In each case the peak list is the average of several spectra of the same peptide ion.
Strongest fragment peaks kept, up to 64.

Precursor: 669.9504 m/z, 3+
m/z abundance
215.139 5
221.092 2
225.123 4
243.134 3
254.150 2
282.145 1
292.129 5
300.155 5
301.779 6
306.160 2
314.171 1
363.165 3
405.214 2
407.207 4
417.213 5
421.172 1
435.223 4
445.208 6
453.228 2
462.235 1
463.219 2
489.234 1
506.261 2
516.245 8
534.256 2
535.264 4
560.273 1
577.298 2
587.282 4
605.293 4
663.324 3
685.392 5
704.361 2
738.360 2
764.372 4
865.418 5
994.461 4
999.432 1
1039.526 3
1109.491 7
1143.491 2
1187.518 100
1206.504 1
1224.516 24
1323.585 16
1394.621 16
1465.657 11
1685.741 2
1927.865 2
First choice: ELGYAAVDDET[Phospho]TQQTMR
Certainty: 90%
Other possibilities: ELGY[Phospho]AAVDDETTQQTMR (5%)
Localization is not certain.
Explained intensity: 27%
Bond coverage: 11 of 16
From protein: Threonine synthase (thrC, P00934)
Location: 325-341
Species: Escherichia coli
Peak annotations for the leading candidate: 306.160 = y2, 407.207 = y3, 535.264 = y4, 663.324 = y5, 764.372 = y6, 243.134 = b2, 300.155 = b3, 463.219 = b4, 534.256 = b5, 605.293 = b6, 704.361 = b7, 1206.504 = y10-H3PO4, 225.123 = b2-H2O, 282.145 = b3-H2O, 445.208 = b4-H2O, 516.245 = b5-H2O, 587.282 = b6-H2O, 215.139 = a2, 435.223 = a4, 506.261 = a5, 577.298 = a6, 292.129 = GYA internal, 363.165 = GYAA internal, 405.214 = LGYA internal

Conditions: Organism of origin: Escherichia coli. Fragmentation type: HCD.